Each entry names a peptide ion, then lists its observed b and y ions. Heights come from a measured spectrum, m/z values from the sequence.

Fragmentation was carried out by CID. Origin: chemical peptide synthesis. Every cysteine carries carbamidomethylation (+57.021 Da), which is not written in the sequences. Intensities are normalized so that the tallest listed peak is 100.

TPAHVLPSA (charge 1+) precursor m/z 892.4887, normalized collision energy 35
270.145 2 b3
274.140 1 y3
387.224 3 y4
407.204 3 b4
506.272 24 b5
619.356 100 b6
623.351 12 y6
694.388 7 y7
716.409 5 b7
791.441 2 y8
803.441 11 b8

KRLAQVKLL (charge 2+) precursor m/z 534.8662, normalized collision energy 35
235.166 1 b4(2+)
245.186 6 y2
285.203 1 b2
299.195 1 b5(2+)
336.226 1 y6(2+)
348.729 1 b6(2+)
373.281 7 y3
398.287 2 b3
412.777 41 b7(2+)
469.319 100 b8(2+)
469.325 100 b4
470.819 5 y8(2+)
472.349 3 y4
597.383 6 b5
600.408 1 y5
671.445 1 y6
696.452 21 b6
784.529 1 y7
824.547 14 b7
937.631 1 b8
940.630 1 y8

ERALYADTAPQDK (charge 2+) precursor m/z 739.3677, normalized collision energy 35
262.140 8 y2
286.151 3 b2
330.172 1 y6(2+)
357.188 2 b3
390.198 3 y3
410.203 1 b7(2+)
423.204 1 y8(2+)
460.727 1 b8(2+)
470.272 10 b4
487.251 76 y4
496.246 1 b9(2+)
544.772 1 b10(2+)
558.288 9 y5
633.336 8 b5
659.336 63 y6
666.315 4 b12(2+)
674.846 57 y12(2+)
704.373 10 b6
774.363 8 y7
819.400 83 b7
845.400 8 y8
920.447 13 b8
991.484 100 b9
1008.463 9 y9
1088.537 2 b10
1121.547 3 y10
1192.584 8 y11
1216.596 16 b11
1331.623 29 b12
1348.686 1 y12

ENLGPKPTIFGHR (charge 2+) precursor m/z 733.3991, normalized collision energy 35
244.093 9 b2
312.178 2 y2
320.177 1 b6(2+)
357.177 4 b3
369.199 5 y3
414.198 6 b4
414.230 6 y7(2+)
419.227 1 b8(2+)
478.277 3 y8(2+)
511.251 12 b5
516.268 19 y4
526.804 6 y9(2+)
549.303 5 b10(2+)
555.314 21 y10(2+)
611.856 32 y11(2+)
629.352 11 y5
639.346 5 b6
646.343 11 b12(2+)
736.399 1 b7
827.452 100 y7
837.446 2 b8
950.531 5 b9
955.547 6 y8
1052.600 29 y9
1097.599 2 b10
1109.621 24 y10
1154.620 3 b11
1222.705 3 y11
1291.679 16 b12
1336.748 2 y12

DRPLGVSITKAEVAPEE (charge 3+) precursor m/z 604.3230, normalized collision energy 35
185.098 1 b3(2+)
270.150 1 b5(2+)
272.135 1 b2
277.103 1 y2
363.201 1 b7(2+)
369.188 1 b3
374.156 29 y3
419.743 1 b8(2+)
436.722 1 y8(2+)
445.193 25 y4
470.267 1 b9(2+)
482.272 1 b4
487.245 1 y9(2+)
534.314 2 b10(2+)
539.294 1 b5
544.261 3 y5
569.833 3 b11(2+)
587.304 2 y11(2+)
638.362 3 b6
665.348 1 y13(2+)
673.304 1 y6
683.888 71 b13(2+)
719.407 100 b14(2+)
725.394 1 b7
744.341 1 y7
767.933 4 b15(2+)
770.417 1 y15(2+)
832.454 22 b16(2+)
838.478 2 b8
848.467 1 y16(2+)
872.436 1 y8
939.526 1 b9
973.484 1 y9
1067.621 1 b10
1086.568 1 y10
1138.658 1 b11
1173.600 1 y11

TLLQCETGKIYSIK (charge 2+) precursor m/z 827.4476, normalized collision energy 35
260.197 2 y2
328.223 4 b3
347.229 11 y3
455.274 1 y8(2+)
456.282 5 b4
510.292 23 y4
516.263 2 b9(2+)
572.805 2 b10(2+)
599.810 8 y10(2+)
616.312 3 b5
623.376 17 y5
663.840 20 y11(2+)
697.853 1 b12(2+)
720.382 100 y12(2+)
745.355 7 b6
751.471 6 y6
754.395 2 b13(2+)
776.924 11 y13(2+)
808.493 21 y7
846.403 3 b7
903.424 3 b8
909.540 28 y8
1031.519 7 b9
1038.583 24 y9
1144.603 25 b10
1198.614 59 y10
1307.666 16 b11
1326.672 18 y11
1394.698 8 b12
1439.756 8 y12
1507.782 12 b13
1552.840 1 y13

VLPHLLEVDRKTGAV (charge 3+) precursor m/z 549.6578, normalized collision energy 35
189.123 1 y2
213.160 3 b2
224.139 1 b4(2+)
238.147 1 y5(2+)
246.145 1 y3
310.213 1 b3
316.198 1 y6(2+)
337.223 1 b6(2+)
347.193 1 y4
373.711 1 y7(2+)
423.246 2 y8(2+)
447.271 2 b4
451.279 1 b8(2+)
475.287 1 y5
487.767 1 y9(2+)
508.792 1 b9(2+)
544.309 1 y10(2+)
560.355 1 b5
600.851 5 y11(2+)
631.389 1 y6
669.380 5 y12(2+)
673.440 1 b6
701.414 1 b12(2+)
717.907 100 y13(2+)
729.925 1 b13(2+)
746.416 1 y7
765.444 2 b14(2+)
774.449 1 y14(2+)
802.482 1 b7
845.484 1 y8
974.527 1 y9
1016.578 1 b9
1087.611 1 y10
1200.695 1 y11

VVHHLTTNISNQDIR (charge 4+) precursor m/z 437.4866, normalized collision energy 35
158.425 1 b4(3+)
175.119 5 y1
196.120 1 b5(3+)
199.144 1 b2
202.119 2 y3(2+)
237.135 1 b4(2+)
263.485 1 b7(3+)
266.148 5 y4(2+)
288.203 16 y2
293.677 1 b5(2+)
301.500 1 b8(3+)
323.169 15 y5(2+)
336.203 1 b3
339.194 5 b9(3+)
344.200 1 b6(2+)
366.685 8 y6(2+)
368.205 56 b10(3+)
394.724 3 b7(2+)
403.230 29 y3
406.219 9 b11(3+)
423.227 1 y7(2+)
448.905 20 b12(3+)
451.746 58 b8(2+)
471.248 1 y12(3+)
473.262 1 b4
480.249 1 y8(2+)
487.248 9 b13(3+)
508.288 100 b9(2+)
530.773 1 y9(2+)
531.289 21 y4
551.804 30 b10(2+)
581.297 1 y10(2+)
586.346 1 b5
608.825 11 b11(2+)
645.331 28 y5
672.855 1 b12(2+)
687.394 1 b6
706.368 1 y12(2+)
730.368 1 b13(2+)
732.363 3 y6
774.898 1 y13(2+)
786.910 1 b14(2+)
824.432 1 y14(2+)
902.484 1 b8
1015.568 1 b9
1102.600 1 b10